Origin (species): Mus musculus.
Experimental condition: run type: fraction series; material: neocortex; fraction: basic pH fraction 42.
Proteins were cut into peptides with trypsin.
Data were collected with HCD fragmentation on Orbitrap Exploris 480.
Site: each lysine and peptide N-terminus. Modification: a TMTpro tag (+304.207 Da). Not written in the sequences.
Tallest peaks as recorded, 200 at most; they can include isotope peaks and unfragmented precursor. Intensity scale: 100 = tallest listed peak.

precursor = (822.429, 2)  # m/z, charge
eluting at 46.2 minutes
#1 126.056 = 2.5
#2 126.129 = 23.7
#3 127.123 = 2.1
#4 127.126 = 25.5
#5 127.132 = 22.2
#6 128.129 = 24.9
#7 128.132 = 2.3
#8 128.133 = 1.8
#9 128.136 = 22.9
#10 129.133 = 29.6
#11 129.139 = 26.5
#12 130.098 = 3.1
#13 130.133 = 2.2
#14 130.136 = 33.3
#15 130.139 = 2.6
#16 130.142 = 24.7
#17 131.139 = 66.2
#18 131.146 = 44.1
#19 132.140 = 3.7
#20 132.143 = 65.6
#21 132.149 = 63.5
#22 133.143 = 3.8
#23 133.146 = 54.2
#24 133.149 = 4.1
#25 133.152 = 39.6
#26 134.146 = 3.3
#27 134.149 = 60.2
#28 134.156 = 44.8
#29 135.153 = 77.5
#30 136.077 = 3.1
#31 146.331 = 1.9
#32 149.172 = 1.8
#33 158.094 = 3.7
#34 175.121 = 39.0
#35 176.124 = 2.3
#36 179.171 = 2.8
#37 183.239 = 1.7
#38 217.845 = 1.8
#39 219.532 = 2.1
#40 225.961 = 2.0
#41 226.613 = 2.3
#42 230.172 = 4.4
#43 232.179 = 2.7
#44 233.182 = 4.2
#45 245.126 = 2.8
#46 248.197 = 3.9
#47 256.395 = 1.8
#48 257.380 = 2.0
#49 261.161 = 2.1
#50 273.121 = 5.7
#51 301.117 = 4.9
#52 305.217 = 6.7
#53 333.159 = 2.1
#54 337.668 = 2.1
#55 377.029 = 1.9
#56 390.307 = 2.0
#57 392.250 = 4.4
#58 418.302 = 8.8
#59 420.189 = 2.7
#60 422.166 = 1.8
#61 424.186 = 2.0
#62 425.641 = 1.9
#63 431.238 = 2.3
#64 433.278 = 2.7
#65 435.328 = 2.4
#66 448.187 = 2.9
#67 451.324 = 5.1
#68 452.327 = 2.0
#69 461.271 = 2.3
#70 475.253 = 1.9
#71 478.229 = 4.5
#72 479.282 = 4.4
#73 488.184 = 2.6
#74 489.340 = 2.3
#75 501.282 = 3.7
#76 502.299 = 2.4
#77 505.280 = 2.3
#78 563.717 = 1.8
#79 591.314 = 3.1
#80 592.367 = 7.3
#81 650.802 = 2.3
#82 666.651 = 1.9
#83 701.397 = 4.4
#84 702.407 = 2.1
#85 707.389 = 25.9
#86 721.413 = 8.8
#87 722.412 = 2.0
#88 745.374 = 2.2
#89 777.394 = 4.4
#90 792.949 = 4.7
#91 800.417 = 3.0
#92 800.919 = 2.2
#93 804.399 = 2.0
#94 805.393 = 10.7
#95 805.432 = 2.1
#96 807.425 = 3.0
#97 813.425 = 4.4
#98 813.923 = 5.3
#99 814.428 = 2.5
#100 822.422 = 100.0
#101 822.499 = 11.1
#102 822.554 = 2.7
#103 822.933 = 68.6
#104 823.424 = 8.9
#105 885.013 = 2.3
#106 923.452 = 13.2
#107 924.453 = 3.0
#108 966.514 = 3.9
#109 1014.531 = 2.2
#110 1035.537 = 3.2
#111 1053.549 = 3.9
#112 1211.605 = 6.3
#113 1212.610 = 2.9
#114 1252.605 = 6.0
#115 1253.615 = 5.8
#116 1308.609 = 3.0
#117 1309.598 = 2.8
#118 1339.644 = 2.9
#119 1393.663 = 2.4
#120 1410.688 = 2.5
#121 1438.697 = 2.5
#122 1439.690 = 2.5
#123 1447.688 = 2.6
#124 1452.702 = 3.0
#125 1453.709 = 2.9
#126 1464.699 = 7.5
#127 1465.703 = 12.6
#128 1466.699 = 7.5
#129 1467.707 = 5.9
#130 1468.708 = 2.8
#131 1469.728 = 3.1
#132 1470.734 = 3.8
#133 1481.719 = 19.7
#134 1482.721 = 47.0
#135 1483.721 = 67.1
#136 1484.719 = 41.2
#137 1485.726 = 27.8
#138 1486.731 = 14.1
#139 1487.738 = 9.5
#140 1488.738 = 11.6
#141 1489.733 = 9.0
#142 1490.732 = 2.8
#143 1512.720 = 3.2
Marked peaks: reporter ion = 126.129, reporter ion = 127.123, reporter ion = 127.126, reporter ion = 127.132, reporter ion = 128.129, reporter ion = 128.132, reporter ion = 128.133, reporter ion = 128.136, reporter ion = 129.133, reporter ion = 129.139, reporter ion = 130.133, reporter ion = 130.136, reporter ion = 130.139, reporter ion = 130.142, reporter ion = 131.139, reporter ion = 131.146, reporter ion = 132.140, reporter ion = 132.143, reporter ion = 132.149, reporter ion = 133.143, reporter ion = 133.146, reporter ion = 133.149, reporter ion = 133.152, reporter ion = 134.146, reporter ion = 134.149, reporter ion = 134.156, reporter ion = 135.153, y1-NH3 = 158.094, y1 = 175.121, y1 isotope = 176.124, y2-NH3 = 273.121, cleaved tag = 305.217, b1 = 392.250, b2-H2O = 461.271, y4 = 478.229, b2 = 479.282, y5 = 591.314, b3 = 592.367, b4 = 721.413, b4 isotope = 722.412, y8-H2O = 804.399, p-H2O 2+ = 813.425, p-NH3 2+ = 813.923, p-NH3 2+ isotope = 814.428, y9 = 923.452, y9 isotope = 924.453, b7 = 966.514, b8-H2O = 1035.537, b8 = 1053.549, y12 = 1252.605, y12 isotope = 1253.615, b12 = 1469.728, b12 isotope = 1470.734
Top candidate: SSLETGSSLSTDR
Reliability: 99%
Modifications: only the fixed ones; Chemical formula: C60[13C]7H115N17[15N]2O28; Theoretical neutral mass: 1642.8334 Da; Bonds covered: 8 of 12; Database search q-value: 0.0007; Protein's organism: Mus musculus; Neutral mass: 1642.843 Da; Residues whose order the peaks leave open: T5-S7, S10-D12